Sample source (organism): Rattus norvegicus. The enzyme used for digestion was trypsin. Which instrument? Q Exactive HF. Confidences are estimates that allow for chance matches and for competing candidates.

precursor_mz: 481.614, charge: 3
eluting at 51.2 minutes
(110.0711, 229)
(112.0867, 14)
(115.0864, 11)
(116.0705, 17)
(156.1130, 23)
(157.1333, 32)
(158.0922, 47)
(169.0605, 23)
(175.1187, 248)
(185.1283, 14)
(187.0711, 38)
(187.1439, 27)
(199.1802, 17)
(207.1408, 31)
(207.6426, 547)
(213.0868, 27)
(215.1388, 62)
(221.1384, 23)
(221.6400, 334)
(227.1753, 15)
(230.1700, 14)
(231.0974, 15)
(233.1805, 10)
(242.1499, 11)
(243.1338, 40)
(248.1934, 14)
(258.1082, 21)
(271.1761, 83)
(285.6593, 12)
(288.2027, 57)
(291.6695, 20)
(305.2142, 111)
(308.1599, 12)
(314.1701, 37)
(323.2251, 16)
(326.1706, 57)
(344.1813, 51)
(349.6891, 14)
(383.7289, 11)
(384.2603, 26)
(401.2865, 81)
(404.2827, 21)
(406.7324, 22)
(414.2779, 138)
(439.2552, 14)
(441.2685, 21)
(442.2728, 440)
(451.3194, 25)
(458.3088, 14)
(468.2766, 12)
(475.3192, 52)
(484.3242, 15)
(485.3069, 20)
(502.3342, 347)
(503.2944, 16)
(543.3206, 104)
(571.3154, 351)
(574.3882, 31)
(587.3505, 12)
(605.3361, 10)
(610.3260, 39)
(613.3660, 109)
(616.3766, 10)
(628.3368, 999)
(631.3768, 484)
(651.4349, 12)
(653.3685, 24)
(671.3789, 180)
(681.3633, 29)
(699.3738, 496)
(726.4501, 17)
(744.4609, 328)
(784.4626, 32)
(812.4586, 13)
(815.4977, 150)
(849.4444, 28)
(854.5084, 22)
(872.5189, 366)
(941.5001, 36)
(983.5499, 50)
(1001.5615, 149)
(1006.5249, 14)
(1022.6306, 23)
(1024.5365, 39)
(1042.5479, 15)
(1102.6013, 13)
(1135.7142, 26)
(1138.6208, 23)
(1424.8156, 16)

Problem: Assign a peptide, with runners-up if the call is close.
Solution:
#1 [+304.2071]-HEGALETLLR [0.99]

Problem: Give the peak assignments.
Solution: 175.1187 [y1], 288.2027 [y2], 401.2865 [y3], 502.3342 [y4], 631.3768 [y5], 744.4609 [y6], 815.4977 [y7], 872.5189 [y8], 1001.5615 [y9], 442.2728 [b1], 221.6400 [b1 2+], 571.3154 [b2], 628.3368 [b3], 699.3738 [b4], 812.4586 [b5], 406.7324 [b5 2+], 941.5001 [b6], 1042.5479 [b7], 158.0922 [y1-NH3], 271.1761 [y2-NH3], 384.2603 [y3-NH3], 484.3242 [y4-H2O], 485.3069 [y4-NH3], 613.3660 [y5-H2O], 726.4501 [y6-H2O], 854.5084 [y8-H2O], 983.5499 [y9-H2O], 610.3260 [b3-H2O], 681.3633 [b4-H2O], 1024.5365 [b7-H2O], 414.2779 [a1], 543.3206 [a2], 671.3789 [a4], 784.4626 [a5], 157.1333 [int(AL-CO)], 169.0605 [int(EG-H2O)], 185.1283 [int(AL)], 187.0711 [int(EG)], 187.1439 [int(TL-CO)], 199.1802 [int(LL-CO)], 213.0868 [int(ET-H2O)], 215.1388 [int(TL)], 227.1753 [int(LL)], 231.0974 [int(ET)], 242.1499 [int(GAL)], 243.1338 [int(LE)], 258.1082 [int(EGA)], 314.1701 [int(ALE)], 326.1706 [int(LET-H2O)], 344.1813 [int(LET)], 110.0711 [immonium H], 112.0867 [immonium R-NH3], 305.2142 [whole tag]

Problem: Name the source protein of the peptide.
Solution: Programmed cell death 6-interacting protein (Pdcd6ip, Q9QZA2), residues 61 to 70.